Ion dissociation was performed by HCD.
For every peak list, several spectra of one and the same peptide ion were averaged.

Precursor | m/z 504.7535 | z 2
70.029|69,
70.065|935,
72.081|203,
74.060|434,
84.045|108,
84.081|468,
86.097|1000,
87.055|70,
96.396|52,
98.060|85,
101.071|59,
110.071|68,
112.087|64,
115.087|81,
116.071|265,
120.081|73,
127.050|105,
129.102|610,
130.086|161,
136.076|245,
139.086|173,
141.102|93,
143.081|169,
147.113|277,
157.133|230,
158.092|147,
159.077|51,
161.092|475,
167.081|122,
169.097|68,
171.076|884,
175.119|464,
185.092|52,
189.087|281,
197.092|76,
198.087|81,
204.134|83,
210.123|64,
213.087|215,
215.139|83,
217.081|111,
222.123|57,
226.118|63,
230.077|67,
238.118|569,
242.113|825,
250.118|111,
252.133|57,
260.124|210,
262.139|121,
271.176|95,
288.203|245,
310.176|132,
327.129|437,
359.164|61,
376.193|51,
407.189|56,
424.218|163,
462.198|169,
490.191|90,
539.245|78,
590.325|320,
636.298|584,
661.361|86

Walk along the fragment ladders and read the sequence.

A neutral mass of 1007.492 Da follows from the precursor at m/z 504.7535 with charge 2+.

y ions read from the C-terminal end; the starting point is water plus a proton (19.018):
y1 147.113: +128.095 = K
y2 310.176: +163.063 = Y
y3 424.218: +114.042 = N
y4 539.245: +115.027 = D
y5 636.298: +97.053 = P
MH+ - last y ion: 372.20 = an open gap

The b ladder begins at 1.007 (a proton) and is read from the N-terminus:
b2 189.087: +188.080 = a gap that fits G + M, or S + T (order open)
b3 260.124: +71.037 = A

Given the precursor mass, the b ion at 260.124 and the y ion at 636.298 break bonds that are 113.08 apart: L/I

That gives [gap 188.080]ALPDNYK; these steps do not settle the rest. Each L may be isoleucine.

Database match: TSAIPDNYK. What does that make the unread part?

- TS: calculated 188.080, observed 188.080
Whole peptide: calculated 1007.492 Da, measured 1007.492.

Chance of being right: 0.99
Fragment assignments: y1 +K at 147.113 | y2 +Y at 310.176 | y3 +N at 424.218 | y4 +D at 539.245 | y5 +P at 636.298 | b2 +TS at 189.087 | b3 +A at 260.124 | y1-H2O at 129.102 | y1-NH3 at 130.086 | y3-NH3 at 407.189 | b2-H2O at 171.076 | b3-H2O at 242.113 | a1 at 74.060 | a2 at 161.092 | internal SA at 159.077 | internal PD-CO at 185.092 | internal PD at 213.087 | internal DN at 230.077 | internal PDN at 327.129 | internal PDNY at 490.191 | immonium P at 70.065 | immonium K-NH3 at 84.081 | immonium L/I at 86.097 | immonium N at 87.055 | immonium Y at 136.076